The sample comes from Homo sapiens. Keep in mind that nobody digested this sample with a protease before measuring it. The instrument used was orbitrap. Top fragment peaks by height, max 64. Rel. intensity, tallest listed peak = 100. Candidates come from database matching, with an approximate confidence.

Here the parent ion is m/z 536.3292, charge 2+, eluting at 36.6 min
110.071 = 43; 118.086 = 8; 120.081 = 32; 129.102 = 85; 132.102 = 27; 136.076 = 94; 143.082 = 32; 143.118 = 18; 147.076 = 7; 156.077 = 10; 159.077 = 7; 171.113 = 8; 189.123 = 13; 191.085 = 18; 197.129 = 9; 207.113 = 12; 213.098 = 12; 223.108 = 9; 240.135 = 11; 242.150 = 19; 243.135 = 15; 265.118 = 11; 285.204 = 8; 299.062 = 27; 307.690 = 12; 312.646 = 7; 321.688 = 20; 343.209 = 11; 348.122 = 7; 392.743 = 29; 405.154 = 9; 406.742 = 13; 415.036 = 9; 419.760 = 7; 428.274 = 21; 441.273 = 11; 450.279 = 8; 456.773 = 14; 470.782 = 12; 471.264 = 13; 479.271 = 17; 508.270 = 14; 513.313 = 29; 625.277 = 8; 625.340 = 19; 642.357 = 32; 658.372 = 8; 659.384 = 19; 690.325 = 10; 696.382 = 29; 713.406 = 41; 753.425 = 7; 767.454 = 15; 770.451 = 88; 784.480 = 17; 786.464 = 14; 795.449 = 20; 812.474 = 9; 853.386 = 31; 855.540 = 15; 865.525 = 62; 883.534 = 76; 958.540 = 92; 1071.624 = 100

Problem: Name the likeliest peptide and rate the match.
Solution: KRLDEKLGI [near certain]

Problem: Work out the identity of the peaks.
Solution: 132.102 (y1) | 171.113 (y2-H2O) | 189.123 (y2) | 285.204 (b2) | 470.782 (b8^2) | 513.313 (b4) | 642.357 (b5) | 753.425 (b6-NH3) | 770.451 (b6) | 855.540 (a7) | 865.525 (b7-H2O) | 883.534 (b7)

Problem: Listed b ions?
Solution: b2, b4, b5, b6, b7 and b8.

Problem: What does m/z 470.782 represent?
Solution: The identity of the m/z 470.782 peak is b8^2: the first 8 residues (KRLDEKLG), charge 2+.

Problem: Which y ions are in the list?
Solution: y1 and y2.

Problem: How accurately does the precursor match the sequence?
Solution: Taking 536.3297 as the calculated m/z, the error equals -0.9 ppm.